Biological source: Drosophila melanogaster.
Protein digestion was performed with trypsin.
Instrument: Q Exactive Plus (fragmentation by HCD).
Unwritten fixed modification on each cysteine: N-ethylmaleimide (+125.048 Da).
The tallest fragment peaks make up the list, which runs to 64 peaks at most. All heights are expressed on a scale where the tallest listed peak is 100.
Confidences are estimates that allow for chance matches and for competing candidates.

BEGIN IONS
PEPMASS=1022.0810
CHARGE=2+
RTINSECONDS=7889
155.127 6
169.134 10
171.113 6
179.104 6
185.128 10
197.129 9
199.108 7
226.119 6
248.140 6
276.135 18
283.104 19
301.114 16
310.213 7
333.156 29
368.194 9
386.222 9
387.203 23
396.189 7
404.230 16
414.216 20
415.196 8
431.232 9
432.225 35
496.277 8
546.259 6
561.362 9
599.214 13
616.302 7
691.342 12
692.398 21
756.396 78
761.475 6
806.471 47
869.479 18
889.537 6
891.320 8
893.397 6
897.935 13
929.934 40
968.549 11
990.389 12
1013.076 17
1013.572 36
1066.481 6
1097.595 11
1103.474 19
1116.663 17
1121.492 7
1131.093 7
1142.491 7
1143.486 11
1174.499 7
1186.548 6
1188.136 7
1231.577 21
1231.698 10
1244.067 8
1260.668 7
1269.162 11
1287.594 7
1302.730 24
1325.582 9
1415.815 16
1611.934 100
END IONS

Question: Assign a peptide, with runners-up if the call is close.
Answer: QFGVPVIADGGIQSIGHIVK[Label:13C(6)15N(2)]
Conf.: very high, 99%

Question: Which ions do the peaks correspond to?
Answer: y1 = 155.127; y5 = 561.362; y7 = 761.475; y8 = 889.537; y11 = 1116.663; y12 = 1231.698; y13 = 1302.730; y14 = 1415.815; y16 = 1611.934; y16²⁺ = 806.471; b2 = 276.135; b3 = 333.156; b4 = 432.225; b4-H2O = 414.216; b4-NH3 = 415.196; a2 = 248.140; a4 = 404.230; prec-H2O²⁺ = 1013.076; prec-NH3²⁺ = 1013.572; int VP-CO = 169.134; int GI = 171.113; int IA = 185.128; int VP = 197.129; int ADGG = 301.114; int PVI = 310.213; int PVIAD = 496.277

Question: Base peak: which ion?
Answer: What appears at m/z 1611.934 is y16, namely the last 16 residues (PVIADGGIQSIGHIVK), charge 1+.

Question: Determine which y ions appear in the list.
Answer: y1, y5, y7, y8, y11, y12, y13, y14 and y16.

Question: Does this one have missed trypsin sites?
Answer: None.

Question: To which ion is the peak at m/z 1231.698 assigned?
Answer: Peak at m/z 1231.698, assigned y12: the last 12 residues (DGGIQSIGHIVK), charge 1+.